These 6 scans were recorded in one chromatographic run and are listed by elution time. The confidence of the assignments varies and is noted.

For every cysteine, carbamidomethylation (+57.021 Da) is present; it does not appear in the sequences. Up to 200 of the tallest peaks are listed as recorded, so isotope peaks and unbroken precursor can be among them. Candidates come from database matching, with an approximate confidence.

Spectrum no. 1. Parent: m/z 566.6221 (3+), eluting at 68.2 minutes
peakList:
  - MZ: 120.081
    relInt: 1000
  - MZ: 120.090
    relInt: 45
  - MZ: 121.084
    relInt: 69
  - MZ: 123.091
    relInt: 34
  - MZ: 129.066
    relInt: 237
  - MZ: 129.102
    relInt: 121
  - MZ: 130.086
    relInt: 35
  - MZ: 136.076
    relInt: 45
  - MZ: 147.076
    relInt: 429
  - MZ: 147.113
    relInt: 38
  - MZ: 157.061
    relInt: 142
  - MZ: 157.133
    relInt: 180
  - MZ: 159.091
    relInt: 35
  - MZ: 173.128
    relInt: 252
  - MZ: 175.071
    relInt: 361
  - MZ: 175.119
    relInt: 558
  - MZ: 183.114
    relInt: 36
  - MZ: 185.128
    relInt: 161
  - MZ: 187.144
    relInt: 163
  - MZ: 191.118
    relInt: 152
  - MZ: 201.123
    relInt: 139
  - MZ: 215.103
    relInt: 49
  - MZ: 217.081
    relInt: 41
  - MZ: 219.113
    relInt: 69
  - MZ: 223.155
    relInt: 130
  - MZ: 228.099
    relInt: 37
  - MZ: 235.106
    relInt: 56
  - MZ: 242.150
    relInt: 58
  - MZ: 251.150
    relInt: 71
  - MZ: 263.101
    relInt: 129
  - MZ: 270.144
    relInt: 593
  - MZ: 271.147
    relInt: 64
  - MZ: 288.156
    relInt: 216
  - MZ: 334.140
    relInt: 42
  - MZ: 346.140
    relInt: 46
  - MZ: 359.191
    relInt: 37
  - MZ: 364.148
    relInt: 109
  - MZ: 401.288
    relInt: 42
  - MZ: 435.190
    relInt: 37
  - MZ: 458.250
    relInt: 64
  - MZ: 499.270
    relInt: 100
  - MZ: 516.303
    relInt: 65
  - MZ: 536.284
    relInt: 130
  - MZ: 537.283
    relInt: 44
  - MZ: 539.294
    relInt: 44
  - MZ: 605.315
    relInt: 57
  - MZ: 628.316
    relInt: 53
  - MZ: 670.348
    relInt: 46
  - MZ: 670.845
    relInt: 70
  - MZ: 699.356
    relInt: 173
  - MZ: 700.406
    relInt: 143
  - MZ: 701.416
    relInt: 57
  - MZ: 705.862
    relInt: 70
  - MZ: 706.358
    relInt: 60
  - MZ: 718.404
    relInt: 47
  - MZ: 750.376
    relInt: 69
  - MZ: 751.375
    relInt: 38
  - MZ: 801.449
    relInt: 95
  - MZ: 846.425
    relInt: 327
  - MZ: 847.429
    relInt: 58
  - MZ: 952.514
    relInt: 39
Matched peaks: 120.081 = Imm-F, 121.084 = Imm-F M+1, 147.076 = a2+, 157.061 = b2-H2O+, 157.133 = internal LA-CO, 173.128 = internal SL-CO, 175.071 = b2+, 175.119 = y1+, 183.114 = internal SL-H2O, 185.128 = internal LA, 191.118 = internal AF-CO, 201.123 = internal SL, 217.081 = internal DT, 219.113 = internal AF, 235.106 = internal FD-CO, 263.101 = internal FD, 270.144 = b3-H2O+, 271.147 = b3-H2O+ M+1, 288.156 = b3+, 334.140 = internal AFD, 346.140 = internal FDT-H2O, 359.191 = b4+, 364.148 = internal FDT, 435.190 = internal AFDT, 499.270 = y4-NH3+, 516.303 = y4+, 539.294 = y9++, 628.316 = y5-NH3+, 670.348 = y11++, 670.845 = y11++ M+1, 699.356 = y6-NH3+, 705.862 = y12++, 706.358 = y12++ M+1, 846.425 = y7-NH3+, 847.429 = y7-NH3+ M+1
Candidate: SSLAFDTIFAEGQRR
Est. probability: 0.90
Formula: C74H116N22O24
Calculated monoisotopic mass: 1696.8533 Da
Apparently also in the isolation window: HIEGVVDFTGNQLLR (3+), giving 251.150 = b2+, 401.288 = y3+, 536.284 = b5+, 700.406 = y6+, 750.376 = b7+

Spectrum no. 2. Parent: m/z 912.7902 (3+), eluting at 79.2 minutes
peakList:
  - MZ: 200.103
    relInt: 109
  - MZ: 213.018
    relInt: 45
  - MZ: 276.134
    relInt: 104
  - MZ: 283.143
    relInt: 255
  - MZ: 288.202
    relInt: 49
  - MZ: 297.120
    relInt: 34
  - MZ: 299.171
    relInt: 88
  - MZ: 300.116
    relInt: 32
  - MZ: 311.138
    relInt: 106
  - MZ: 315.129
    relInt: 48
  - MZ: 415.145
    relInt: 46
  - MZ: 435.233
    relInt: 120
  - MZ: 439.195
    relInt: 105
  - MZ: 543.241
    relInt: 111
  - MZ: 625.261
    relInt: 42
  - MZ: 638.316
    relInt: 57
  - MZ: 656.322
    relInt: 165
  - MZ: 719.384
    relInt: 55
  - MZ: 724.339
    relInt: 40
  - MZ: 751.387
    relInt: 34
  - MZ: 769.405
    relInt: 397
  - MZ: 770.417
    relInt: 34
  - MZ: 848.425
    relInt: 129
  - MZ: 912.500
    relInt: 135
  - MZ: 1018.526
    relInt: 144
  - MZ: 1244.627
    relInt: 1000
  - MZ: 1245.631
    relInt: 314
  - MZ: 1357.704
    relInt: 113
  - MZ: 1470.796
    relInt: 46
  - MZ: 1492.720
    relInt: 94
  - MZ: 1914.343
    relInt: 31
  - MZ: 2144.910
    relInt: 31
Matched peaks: 200.103 = internal QA, 276.134 = internal FQ, 283.143 = a2+, 300.116 = internal PSD, 311.138 = b2+, 315.129 = internal QAD, 415.145 = internal PSDD, 435.233 = y3+, 439.195 = b3+, 543.241 = internal PSDDK, 625.261 = b5+, 656.322 = internal PSDDKL, 719.384 = y6+, 724.339 = b6+, 848.425 = y7+, 1018.526 = y9+, 1244.627 = y11+, 1245.631 = y11+ M+1, 1357.704 = y12+, 1470.796 = y13+, 1492.720 = b13+
Candidate: YFQADVPSDDKLIPEGIEGQVPYR
Est. probability: 0.90
Formula: C124H186N30O40
Calculated monoisotopic mass: 2735.3443 Da

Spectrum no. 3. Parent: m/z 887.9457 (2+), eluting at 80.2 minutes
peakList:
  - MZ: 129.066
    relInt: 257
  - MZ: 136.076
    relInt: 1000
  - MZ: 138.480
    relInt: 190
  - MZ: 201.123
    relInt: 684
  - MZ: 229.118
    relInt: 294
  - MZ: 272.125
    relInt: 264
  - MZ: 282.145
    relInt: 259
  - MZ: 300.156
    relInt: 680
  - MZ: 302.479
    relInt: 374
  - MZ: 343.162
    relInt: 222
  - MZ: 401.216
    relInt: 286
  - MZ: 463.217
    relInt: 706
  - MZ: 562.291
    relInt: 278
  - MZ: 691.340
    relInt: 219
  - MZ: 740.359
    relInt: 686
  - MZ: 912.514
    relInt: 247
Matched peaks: 129.066 = internal GA, 136.076 = Imm-Y, 201.123 = a2+, 229.118 = b2+, 272.125 = internal DVG, 282.145 = b3-H2O+, 300.156 = b3+, 343.162 = internal GAVD, 463.217 = b4+, 562.291 = b5+, 691.340 = b6+
Candidate: EVAYVEPAATGGAVDVGAV
Est. probability: 0.90
Formula: C78H123N19O28
Calculated monoisotopic mass: 1773.8785 Da

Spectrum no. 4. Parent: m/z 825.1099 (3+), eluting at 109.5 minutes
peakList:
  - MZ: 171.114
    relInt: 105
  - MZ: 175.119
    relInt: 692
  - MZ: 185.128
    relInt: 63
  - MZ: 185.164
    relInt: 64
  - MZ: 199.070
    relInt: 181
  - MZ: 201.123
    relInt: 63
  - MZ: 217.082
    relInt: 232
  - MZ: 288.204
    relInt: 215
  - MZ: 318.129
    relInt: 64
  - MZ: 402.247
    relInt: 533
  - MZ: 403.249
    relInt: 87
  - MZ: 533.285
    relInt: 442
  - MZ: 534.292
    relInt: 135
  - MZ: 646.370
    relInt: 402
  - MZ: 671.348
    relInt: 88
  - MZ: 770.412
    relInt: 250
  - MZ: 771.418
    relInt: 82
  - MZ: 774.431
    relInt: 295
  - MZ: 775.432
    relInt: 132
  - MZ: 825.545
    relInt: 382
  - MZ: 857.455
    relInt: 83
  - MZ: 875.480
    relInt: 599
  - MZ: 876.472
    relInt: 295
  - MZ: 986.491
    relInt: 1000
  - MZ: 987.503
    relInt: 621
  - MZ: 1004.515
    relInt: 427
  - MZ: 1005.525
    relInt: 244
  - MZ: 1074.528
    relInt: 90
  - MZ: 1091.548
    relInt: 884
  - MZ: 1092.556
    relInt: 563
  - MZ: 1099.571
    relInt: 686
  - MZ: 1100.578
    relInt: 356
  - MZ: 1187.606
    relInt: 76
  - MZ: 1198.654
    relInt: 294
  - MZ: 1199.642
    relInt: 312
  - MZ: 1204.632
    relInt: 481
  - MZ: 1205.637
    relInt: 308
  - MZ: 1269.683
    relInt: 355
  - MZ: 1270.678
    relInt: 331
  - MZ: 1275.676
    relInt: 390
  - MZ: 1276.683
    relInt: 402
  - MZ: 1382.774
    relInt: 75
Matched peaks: 171.114 = internal GI, 175.119 = y1+, 185.128 = internal AL, 199.070 = internal SE-H2O, 201.123 = internal TV, 217.082 = internal SE, 288.204 = y2+, 318.129 = internal SET, 402.247 = y3+, 403.249 = y3+ M+1, 533.285 = y4+, 534.292 = y4+ M+1, 646.370 = y5+, 671.348 = b6+, 770.412 = b7+, 771.418 = b7+ M+1, 774.431 = y6+, 775.432 = y6+ M+1, 857.455 = b8+, 875.480 = y7+, 986.491 = b9+, 1004.515 = y8+, 1005.525 = y8+ M+1, 1074.528 = y9-NH3+, 1091.548 = y9+, 1092.556 = y9+ M+1, 1099.571 = b10+, 1100.578 = b10+ M+1, 1187.606 = y10-NH3+, 1198.654 = b11+, 1204.632 = y10+, 1205.637 = y10+ M+1, 1269.683 = b12+, 1270.678 = b12+ M+1, 1275.676 = y11+, 1276.683 = y11+ M+1, 1382.774 = b13+
Candidate: REGINTVSELVALSETQLMNIR
Est. probability: 0.99
Formula: C104H181N31O36S
Calculated monoisotopic mass: 2472.3006 Da

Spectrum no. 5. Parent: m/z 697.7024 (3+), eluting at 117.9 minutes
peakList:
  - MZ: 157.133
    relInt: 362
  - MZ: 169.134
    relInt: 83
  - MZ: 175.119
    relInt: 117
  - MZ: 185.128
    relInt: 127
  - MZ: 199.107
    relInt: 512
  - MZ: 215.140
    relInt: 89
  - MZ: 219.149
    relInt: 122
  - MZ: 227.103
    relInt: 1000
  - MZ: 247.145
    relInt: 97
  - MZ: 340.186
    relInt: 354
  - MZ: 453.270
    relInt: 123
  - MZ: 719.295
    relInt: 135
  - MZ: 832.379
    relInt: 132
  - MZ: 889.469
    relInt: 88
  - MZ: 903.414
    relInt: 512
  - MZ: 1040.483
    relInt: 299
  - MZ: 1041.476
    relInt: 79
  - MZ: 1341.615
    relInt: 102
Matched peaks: 157.133 = a2+, 175.119 = y1+, 185.128 = b2+, 199.107 = internal PE-CO, 227.103 = internal PE, 340.186 = internal PEI, 453.270 = internal PEIL, 719.295 = y6+, 832.379 = y7+, 903.414 = y8+, 1040.483 = y9+, 1341.615 = y12+
Candidate: LAPEILLGMLHAIEDENGR
Est. probability: 0.90
Formula: C91H151N25O29S
Calculated monoisotopic mass: 2090.0830 Da

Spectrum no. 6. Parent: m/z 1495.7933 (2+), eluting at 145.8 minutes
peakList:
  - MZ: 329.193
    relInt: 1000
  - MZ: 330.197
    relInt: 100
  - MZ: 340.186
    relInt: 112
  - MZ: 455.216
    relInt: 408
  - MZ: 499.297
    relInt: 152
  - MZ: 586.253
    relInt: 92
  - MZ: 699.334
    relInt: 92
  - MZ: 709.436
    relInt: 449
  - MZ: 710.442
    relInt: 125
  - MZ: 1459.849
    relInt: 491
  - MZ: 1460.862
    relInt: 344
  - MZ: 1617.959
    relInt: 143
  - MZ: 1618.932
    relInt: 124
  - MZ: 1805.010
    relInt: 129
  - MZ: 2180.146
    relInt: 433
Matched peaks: 329.193 = y3+, 330.197 = y3+ M+1, 340.186 = internal PIE, 455.216 = internal PIED, 499.297 = y5+, 586.253 = internal PIEDM, 709.436 = y7+, 710.442 = y7+ M+1, 1459.849 = y14+, 1460.862 = y14+ M+1
Candidate: ILPIEDMPFMADGTPVDIVLNPLGIPGR
Est. probability: 0.60

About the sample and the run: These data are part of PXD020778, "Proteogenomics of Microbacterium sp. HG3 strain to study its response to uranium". Taxon: Microbacterium sp. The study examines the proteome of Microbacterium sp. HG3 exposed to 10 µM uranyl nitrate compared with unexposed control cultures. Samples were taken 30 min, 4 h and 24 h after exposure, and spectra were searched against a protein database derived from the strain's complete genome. Recorded for this sample: strain: HG3. Enzyme used for proteolysis: trypsin. Recorded on Q Exactive HF.